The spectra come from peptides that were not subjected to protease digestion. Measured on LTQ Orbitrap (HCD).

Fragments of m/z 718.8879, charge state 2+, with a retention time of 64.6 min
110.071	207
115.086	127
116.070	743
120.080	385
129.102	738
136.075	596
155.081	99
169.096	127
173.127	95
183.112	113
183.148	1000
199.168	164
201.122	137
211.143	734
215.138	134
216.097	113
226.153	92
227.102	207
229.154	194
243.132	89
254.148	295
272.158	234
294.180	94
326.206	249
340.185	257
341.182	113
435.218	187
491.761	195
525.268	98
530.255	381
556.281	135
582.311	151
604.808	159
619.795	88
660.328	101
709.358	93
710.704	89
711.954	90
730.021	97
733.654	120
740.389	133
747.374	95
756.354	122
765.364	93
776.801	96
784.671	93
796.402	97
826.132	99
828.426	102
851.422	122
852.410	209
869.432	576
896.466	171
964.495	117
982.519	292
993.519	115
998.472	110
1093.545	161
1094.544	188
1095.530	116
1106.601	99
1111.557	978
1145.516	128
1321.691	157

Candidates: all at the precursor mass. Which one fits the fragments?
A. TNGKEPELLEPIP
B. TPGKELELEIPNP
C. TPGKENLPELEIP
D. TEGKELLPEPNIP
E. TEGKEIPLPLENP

A, namely TNGKEPELLEPIP. Ion matches (b and y): 14 for A, 2 for B, 5 for C, 4 for D and 2 for E.

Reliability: very strong
Annotated peaks: y_1 (116.07), y_2 (229.15), y_3 (326.21), b_2 (216.10), b_5 (530.26), b_7 (756.35), b_8 (869.43), b_8++ (435.22), b_9 (982.52), b_9++ (491.76), b_10 (1111.56), b_10++ (556.28), b_11++ (604.81), b_12 (1321.69), y_2-H2O (211.14), b_8-H2O (851.42), b_8-NH3 (852.41), b_10-H2O (1093.55), internal-PEL (340.19), internal-PELLE (582.31), b_10-H2O 13C (1094.54)